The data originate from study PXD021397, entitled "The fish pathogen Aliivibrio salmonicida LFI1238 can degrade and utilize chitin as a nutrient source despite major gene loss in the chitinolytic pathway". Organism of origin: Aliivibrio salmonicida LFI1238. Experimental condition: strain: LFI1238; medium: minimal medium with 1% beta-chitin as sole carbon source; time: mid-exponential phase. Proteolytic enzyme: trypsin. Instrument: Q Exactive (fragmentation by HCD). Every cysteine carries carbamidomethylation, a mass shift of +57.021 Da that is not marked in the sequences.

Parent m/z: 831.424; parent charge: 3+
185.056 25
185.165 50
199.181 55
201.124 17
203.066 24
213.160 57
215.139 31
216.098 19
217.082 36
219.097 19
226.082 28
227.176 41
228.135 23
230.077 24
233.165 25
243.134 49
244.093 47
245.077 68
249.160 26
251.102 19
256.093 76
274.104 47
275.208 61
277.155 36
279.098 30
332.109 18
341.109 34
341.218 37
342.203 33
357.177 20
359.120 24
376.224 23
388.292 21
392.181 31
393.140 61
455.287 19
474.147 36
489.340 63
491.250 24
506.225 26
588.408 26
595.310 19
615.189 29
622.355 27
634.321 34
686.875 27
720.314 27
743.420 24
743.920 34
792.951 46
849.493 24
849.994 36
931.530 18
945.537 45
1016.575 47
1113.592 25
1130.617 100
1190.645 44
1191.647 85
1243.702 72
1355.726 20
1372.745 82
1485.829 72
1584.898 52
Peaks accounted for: 275.208 (y2) | 388.292 (y3) | 489.340 (y4) | 588.408 (y5) | 945.537 (y8) | 1016.575 (y9) | 1130.617 (y10) | 1243.702 (y11) | 622.355 (y11^2) | 1372.745 (y12) | 686.875 (y12^2) | 1485.829 (y13) | 743.420 (y13^2) | 1584.898 (y14) | 792.951 (y14^2) | 849.493 (y15^2) | 274.104 (b3) | 1113.592 (y10-17) | 1355.726 (y12-17) | 256.093 (b3-18) | 615.189 (b6-17) | 185.056 (int SD-18) | 185.165 (int IV-28) | 201.124 (int VT) | 203.066 (int SD) | 213.160 (int IV) | 215.139 (int TI) | 216.098 (int EN-28) | 217.082 (int DE-28) | 226.082 (int EN-18) | 228.135 (int LN) | 230.077 (int ND) | 243.134 (int IE) | 244.093 (int EN) | 245.077 (int DE) | 249.160 (int YI-28) | 251.102 (int DY-28) | 277.155 (int YI) | 279.098 (int DY) | 332.109 (int SDE) | 341.109 (int DEN-18) | 342.203 (int VIE) | 357.177 (int ELN) | 359.120 (int DEN) | 376.224 (int YIV) | 392.181 (int DYI) | 393.140 (int NDY) | 455.287 (int IVIE) | 474.147 (int DEND) | 491.250 (int DYIV) | 506.225 (int NDYI) | 743.920 (y13^2 iso1) | 849.994 (y15^2 iso1)
Rank 1: ASDENDYIVIELNANNEVTIKK, high
Monoisotopic mass: 2491.2442 Da | Intensity explained: 83% | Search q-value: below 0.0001 | Protein match: Sec translocon accessory complex subunit YajC (VSAL_I2434, B6EK64) | Location: 74-95 | Precursor neutral mass: 2491.250 Da